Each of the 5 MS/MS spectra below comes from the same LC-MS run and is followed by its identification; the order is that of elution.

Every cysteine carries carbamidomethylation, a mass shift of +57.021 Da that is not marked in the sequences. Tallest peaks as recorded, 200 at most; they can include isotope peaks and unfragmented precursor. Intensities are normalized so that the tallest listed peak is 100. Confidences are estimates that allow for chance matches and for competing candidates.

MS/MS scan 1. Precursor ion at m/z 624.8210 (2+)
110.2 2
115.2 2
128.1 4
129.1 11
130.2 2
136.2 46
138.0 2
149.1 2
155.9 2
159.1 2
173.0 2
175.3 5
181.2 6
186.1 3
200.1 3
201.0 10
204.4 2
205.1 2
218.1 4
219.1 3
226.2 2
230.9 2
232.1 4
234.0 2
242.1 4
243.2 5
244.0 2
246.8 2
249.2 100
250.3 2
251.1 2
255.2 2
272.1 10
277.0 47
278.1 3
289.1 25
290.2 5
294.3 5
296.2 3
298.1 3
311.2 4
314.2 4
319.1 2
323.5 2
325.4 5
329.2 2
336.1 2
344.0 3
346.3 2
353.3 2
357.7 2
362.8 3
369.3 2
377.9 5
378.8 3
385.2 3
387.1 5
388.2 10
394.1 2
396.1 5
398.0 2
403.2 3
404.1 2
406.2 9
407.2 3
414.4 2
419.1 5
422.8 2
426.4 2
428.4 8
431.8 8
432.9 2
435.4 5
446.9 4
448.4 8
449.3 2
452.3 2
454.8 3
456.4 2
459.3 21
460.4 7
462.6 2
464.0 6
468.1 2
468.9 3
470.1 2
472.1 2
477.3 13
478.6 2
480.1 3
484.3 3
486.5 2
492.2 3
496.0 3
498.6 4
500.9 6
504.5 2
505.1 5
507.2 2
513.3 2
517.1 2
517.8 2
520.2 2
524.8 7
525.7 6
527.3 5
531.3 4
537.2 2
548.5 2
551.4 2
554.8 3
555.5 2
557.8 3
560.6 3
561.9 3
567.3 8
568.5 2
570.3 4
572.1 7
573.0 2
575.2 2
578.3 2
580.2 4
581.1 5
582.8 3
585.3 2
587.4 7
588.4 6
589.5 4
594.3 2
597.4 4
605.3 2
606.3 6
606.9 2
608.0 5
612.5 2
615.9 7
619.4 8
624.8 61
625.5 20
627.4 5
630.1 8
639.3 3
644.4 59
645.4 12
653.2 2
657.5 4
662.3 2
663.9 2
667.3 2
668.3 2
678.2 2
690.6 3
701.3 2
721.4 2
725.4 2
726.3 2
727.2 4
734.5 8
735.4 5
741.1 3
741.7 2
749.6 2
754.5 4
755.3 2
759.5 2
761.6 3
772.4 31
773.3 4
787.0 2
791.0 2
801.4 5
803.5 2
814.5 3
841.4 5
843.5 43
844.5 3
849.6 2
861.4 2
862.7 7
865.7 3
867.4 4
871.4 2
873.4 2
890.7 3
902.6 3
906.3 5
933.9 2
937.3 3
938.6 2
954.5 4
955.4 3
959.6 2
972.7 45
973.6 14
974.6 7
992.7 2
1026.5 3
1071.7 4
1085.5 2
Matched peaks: 249.2 a2+ | 272.1 y3-NH3+ | 277.0 b2+ | 289.1 y3+ | 388.2 y4+ or b3-H2O+ | 406.2 b3+ | 407.2 b3+ isotope | 459.3 y5+ | 460.4 y5+ isotope | 477.3 b4+ | 570.3 y6-NH3+ | 605.3 b5+ | 627.4 y7-NH3+ | 644.4 y7+ | 645.4 y7+ isotope | 772.4 y8+ | 843.5 y9+ | 954.5 y10-H2O+ | 972.7 y10+ | 973.6 y10+ isotope
Best hit: YIEAQGQAVGGR
Probability correct: 99%
Bond coverage: 6 of 11
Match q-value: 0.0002
Neutral mass: 1247.627 Da
Order taken from the database: Y1-I2, G6-Q7, A8-V9, G10-R12

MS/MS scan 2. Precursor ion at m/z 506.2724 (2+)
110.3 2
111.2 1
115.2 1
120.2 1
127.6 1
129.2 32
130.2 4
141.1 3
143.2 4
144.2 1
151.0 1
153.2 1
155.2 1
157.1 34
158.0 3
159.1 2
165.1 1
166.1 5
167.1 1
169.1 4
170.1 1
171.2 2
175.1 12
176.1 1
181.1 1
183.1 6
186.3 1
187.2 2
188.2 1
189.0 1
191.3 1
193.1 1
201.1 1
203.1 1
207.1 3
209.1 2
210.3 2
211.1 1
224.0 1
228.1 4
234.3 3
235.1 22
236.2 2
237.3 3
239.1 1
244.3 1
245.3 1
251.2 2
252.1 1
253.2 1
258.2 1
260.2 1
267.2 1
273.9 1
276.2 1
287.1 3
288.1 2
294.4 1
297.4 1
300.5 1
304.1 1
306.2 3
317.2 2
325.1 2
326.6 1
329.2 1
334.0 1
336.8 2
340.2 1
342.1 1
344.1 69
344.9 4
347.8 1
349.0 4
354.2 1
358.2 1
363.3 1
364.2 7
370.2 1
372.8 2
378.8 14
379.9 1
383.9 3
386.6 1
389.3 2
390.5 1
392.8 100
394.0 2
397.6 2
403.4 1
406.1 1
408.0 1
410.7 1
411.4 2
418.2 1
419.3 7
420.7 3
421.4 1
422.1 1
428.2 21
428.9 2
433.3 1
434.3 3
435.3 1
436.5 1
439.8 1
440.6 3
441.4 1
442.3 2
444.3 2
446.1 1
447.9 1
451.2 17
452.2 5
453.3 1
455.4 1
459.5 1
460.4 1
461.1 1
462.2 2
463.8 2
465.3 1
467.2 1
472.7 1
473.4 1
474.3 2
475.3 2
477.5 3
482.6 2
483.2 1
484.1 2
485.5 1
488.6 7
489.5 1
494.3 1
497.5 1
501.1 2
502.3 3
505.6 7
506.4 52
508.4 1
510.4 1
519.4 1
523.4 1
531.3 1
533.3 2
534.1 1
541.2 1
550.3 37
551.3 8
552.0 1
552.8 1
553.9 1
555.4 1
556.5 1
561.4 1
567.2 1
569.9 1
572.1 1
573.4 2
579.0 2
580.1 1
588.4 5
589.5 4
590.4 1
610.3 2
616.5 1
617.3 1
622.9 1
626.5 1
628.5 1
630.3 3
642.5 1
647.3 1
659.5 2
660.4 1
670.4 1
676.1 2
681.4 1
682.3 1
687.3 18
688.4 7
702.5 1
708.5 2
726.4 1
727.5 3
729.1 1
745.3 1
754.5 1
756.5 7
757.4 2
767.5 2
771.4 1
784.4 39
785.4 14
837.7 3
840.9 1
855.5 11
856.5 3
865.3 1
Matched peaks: 129.2 a2+ | 157.1 b2+ | 175.1 y1+ | 228.1 b3+ | 287.1 y2-NH3+ | 344.1 y5++ | 392.8 y6++ | 428.2 y7++ | 451.2 y3+ | 452.2 y3+ isotope | 462.2 b5+ | 550.3 y4+ | 551.3 y4+ isotope | 687.3 y5+ | 688.4 y5+ isotope | 784.4 y6+ | 785.4 y6+ isotope | 855.5 y7+ | 856.5 y7+ isotope
Best hit: GVAPHVFER
Probability correct: 99%
Bond coverage: 6 of 8
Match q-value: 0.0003
Neutral mass: 1010.530 Da
Order taken from the database: G1-V2, F7-E8

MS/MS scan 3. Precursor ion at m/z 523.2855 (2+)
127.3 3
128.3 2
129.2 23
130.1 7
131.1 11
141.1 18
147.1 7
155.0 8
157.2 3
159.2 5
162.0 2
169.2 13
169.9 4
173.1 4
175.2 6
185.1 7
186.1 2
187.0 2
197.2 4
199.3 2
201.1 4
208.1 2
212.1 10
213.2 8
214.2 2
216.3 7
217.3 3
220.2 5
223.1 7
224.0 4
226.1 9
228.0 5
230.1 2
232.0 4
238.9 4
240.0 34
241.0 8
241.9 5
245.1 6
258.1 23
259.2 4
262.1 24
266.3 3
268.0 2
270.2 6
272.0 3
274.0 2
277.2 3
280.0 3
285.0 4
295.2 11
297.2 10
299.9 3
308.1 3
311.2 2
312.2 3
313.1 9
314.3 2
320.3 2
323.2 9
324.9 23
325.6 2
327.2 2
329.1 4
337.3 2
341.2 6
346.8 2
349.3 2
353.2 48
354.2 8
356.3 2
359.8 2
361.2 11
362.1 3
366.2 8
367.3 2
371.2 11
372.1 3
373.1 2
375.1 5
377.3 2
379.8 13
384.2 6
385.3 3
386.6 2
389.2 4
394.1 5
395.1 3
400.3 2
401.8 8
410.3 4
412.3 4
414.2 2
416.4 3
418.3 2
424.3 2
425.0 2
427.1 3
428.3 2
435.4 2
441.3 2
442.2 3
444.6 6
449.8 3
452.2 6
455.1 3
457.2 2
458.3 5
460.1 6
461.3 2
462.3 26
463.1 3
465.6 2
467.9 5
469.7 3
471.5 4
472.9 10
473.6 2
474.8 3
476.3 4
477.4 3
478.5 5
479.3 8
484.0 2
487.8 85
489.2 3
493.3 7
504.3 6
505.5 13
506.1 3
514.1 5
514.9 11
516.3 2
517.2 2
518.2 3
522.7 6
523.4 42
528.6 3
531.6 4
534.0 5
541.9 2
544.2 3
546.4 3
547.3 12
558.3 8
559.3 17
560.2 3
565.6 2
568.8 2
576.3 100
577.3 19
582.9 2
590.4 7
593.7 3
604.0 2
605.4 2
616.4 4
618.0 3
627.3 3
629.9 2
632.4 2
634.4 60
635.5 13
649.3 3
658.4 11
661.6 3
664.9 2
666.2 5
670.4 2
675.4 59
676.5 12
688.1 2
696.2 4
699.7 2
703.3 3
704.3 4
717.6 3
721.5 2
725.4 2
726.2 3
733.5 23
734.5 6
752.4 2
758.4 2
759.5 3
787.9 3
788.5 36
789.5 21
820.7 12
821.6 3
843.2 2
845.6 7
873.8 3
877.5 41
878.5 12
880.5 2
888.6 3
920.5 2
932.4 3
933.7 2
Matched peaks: 175.2 y1+ | 258.1 b2+ | 262.1 y2+ | 353.2 b3-H2O+ | 361.2 y3+ | 362.1 y3+ isotope | 371.2 b3+ | 372.1 b3+ isotope | 452.2 b4-H2O+ | 462.3 y4+ | 463.1 y4+ isotope | 558.3 y5-H2O+ | 559.3 y5-NH3+ | 560.2 y5-NH3+ isotope | 576.3 y5+ | 577.3 y5+ isotope | 658.4 y6-NH3+ | 675.4 y6+ | 676.5 y6+ isotope | 788.5 y7+ | 789.5 y7+ isotope
Best hit: EQLVNTVSR
Probability correct: 99%
Bond coverage: 7 of 8
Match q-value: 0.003
Neutral mass: 1044.556 Da
Order taken from the database: E1-Q2

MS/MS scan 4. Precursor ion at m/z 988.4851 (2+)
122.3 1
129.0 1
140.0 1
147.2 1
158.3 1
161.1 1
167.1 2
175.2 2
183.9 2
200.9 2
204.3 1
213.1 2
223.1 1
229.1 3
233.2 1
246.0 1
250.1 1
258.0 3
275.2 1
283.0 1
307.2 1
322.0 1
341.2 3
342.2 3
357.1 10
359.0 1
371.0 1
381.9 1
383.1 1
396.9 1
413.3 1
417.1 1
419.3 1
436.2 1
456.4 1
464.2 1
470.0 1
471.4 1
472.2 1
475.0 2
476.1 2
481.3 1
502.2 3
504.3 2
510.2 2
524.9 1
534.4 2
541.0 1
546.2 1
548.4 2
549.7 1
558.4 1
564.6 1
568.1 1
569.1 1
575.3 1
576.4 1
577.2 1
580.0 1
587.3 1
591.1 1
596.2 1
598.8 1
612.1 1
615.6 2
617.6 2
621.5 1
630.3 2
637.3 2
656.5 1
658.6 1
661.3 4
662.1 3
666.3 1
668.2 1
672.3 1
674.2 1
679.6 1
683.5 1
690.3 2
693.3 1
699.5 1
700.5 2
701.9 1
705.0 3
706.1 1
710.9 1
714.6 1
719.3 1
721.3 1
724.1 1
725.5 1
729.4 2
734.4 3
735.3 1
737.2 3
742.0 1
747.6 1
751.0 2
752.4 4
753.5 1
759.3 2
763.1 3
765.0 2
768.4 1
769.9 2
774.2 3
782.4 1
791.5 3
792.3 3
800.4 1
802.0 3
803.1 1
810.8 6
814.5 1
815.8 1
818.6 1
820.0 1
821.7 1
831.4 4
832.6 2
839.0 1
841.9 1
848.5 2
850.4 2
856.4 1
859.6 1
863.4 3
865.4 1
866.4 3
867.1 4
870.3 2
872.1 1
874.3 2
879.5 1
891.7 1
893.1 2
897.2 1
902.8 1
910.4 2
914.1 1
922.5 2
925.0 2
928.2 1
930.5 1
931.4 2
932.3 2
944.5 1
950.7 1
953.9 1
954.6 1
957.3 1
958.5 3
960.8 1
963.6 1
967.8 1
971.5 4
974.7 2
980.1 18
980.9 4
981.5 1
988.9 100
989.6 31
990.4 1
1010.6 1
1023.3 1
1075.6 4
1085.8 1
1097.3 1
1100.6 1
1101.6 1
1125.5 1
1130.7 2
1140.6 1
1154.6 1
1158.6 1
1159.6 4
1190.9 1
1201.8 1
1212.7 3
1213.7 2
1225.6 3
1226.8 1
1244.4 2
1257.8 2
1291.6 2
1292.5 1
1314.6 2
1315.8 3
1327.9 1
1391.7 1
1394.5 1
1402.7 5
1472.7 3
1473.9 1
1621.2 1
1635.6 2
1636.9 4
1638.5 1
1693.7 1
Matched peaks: 129.0 y1-H2O+ | 147.2 y1+ | 229.1 b2+ | 341.2 y3+ | 357.1 b3+ | 476.1 a4+ | 504.3 b4+ | 575.3 b5+ | 637.3 y6-H2O+ | 719.3 b7+ | 752.4 y7+ | 753.5 y7+ isotope | 800.4 b8-H2O+ | 810.8 y15++ | 981.5 b9+ | 1140.6 y10-H2O+ | 1158.6 y10+ | 1314.6 y12+ | 1472.7 y14+ | 1635.6 b15+
Best hit: DIQFASGVYSRPAQDGHK
Probability correct: 99%
Bond coverage: 11 of 17
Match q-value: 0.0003
Neutral mass: 1974.956 Da
Order taken from the database: D1-I2, S10-R11, P12-D15, G16-H17

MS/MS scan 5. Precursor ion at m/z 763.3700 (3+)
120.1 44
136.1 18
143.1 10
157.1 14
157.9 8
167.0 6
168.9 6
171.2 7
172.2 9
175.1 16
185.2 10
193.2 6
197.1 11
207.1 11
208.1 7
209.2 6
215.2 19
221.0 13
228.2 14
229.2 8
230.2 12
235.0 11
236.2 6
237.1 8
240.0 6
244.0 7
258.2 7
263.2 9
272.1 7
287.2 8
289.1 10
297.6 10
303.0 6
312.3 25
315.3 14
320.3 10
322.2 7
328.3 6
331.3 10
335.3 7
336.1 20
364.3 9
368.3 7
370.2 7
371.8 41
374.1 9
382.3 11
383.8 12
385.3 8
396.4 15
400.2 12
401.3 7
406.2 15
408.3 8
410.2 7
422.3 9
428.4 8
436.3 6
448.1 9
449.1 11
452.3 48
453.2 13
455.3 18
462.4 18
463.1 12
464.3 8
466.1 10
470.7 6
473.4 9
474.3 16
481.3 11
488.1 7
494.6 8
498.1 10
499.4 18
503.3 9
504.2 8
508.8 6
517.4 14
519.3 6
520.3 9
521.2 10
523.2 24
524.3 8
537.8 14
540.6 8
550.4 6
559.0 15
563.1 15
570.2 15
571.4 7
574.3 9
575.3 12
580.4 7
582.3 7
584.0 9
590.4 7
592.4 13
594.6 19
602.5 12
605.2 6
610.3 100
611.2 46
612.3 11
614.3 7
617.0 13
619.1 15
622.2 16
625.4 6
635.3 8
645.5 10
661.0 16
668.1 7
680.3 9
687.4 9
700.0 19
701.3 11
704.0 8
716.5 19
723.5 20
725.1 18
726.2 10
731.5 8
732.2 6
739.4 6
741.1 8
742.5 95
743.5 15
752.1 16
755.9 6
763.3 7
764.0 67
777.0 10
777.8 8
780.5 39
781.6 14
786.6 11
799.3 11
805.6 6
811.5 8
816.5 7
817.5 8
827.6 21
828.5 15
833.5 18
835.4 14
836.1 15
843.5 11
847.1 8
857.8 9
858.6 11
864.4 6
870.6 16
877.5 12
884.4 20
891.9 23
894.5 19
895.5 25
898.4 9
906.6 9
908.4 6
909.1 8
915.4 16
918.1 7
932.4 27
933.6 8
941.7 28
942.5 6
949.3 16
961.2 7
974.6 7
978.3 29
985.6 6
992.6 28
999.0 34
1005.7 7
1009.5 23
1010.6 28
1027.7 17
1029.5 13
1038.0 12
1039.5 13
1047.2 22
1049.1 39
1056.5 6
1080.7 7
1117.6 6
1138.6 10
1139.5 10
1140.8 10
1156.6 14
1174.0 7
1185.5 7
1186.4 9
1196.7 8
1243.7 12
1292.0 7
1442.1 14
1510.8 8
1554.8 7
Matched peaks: 120.1 immonium F | 136.1 immonium Y | 175.1 y1+ | 185.2 b2+ | 289.1 y2+ | 452.3 y3+ | 453.2 y3+ isotope | 523.2 y4+ or b10++ | 610.3 y5+ | 611.2 y5+ isotope | 723.5 y6+ | 780.5 y7+ | 781.6 y7+ isotope | 816.5 b8-NH3+ | 833.5 b8+ | 894.5 y8+ | 932.4 b9+ | 933.6 b9+ isotope | 1009.5 y9+ | 1156.6 y10+ | 1243.7 y11+
Best hit: ALQNAGYDVLSFDNGLSAYNR
Probability correct: 99%
Bond coverage: 13 of 20
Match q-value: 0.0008
From protein: Response regulator (BK022_11570, A0A1S1P663)
Neutral mass: 2287.088 Da
Order taken from the database: A1-L2, Q3-D8, S17-A18

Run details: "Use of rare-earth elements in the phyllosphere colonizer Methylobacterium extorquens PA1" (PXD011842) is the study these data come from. The sample material stems from Methylorubrum extorquens PA1. The sample: strain: PA1; material: bacterial cells. Enzyme used for proteolysis: trypsin. Fragmentation by HCD; spectra measured on Orbitrap Fusion. Fragments were measured at unit resolution, so match them within 0.5 m/z.